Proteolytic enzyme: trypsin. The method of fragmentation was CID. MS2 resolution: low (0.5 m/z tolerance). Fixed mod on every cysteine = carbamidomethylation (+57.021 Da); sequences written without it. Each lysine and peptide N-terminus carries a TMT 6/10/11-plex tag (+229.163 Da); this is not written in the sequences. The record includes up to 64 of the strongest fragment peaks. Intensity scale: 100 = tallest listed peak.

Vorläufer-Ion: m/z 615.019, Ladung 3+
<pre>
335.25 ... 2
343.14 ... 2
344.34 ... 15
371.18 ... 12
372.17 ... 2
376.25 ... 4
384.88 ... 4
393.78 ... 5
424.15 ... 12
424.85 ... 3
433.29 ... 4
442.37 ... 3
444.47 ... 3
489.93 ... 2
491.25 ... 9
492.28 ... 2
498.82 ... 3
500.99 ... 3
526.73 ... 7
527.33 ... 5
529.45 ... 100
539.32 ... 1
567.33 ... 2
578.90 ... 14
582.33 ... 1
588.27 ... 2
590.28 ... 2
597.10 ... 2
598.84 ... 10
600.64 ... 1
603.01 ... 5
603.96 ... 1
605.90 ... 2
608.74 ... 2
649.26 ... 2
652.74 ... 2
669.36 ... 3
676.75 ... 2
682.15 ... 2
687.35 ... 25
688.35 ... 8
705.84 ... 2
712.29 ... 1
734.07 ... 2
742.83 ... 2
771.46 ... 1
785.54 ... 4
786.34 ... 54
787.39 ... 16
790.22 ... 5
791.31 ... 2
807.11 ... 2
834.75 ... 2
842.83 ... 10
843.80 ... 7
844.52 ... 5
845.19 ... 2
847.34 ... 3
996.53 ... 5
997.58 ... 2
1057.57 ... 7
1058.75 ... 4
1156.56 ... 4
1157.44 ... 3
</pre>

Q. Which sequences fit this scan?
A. {"ELNTVPICPVDK": 0.99}

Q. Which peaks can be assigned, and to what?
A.
* 529.45 = y7^2
* 786.34 = b5
* 687.35 = y4 or b4
* 787.39 = b5+i
* 344.34 = y4^2 or b4^2
* 578.90 = y8^2 or b8^2
* 424.15 = y5^2
* 491.25 = y2
* 1057.57 = y7
* 996.53 = b7
* 1058.75 = y7+i
* 376.25 = y1
* 433.29 = b6-H2O^2
* 498.82 = b7^2
* 847.34 = y5
* 442.37 = b6^2
* 997.58 = b7+i
* 590.28 = y3
* 492.28 = y2+i

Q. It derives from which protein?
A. TNF receptor-associated factor 5 (TRAF5, O00463), residues 74 to 85.

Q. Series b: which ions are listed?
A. b5, b6 and b7.

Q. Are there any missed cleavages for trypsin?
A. No site was missed.